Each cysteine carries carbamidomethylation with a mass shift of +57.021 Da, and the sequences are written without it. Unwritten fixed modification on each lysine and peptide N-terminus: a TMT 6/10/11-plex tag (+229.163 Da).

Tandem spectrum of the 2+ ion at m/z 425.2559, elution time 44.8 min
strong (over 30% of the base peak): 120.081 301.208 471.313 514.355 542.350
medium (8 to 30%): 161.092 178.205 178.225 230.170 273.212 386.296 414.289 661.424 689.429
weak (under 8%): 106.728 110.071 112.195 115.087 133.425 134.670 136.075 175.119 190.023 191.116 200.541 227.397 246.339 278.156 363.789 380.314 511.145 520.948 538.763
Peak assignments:
m/z 161.092: y2 +AA
m/z 301.208: b1 +A
m/z 414.289: b2 +I
m/z 471.313: b3 +G
m/z 542.350: b4 +A
m/z 273.212: a1
m/z 386.296: a2
m/z 514.355: a4
m/z 120.081: immonium F
m/z 230.170: cleaved tag
Top hit: AIGAFAA
Confidence: 95%
Chemical formula: C37[13C]4H65N8[15N]O10
Calculated mass: 848.4959 Da
Precursor error: +1.6 ppm
Explained intensity: 78%
Bond coverage: 5 of 6
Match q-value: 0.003
Precursor neutral mass: 848.497 Da
Stretches of unproven order: none

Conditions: The sample was prepared from Mus musculus. Experimental condition: run type: fraction series; material: tibialis anterior muscle. Protease used: trypsin. Instrument = LTQ Orbitrap Elite; fragmentation = HCD.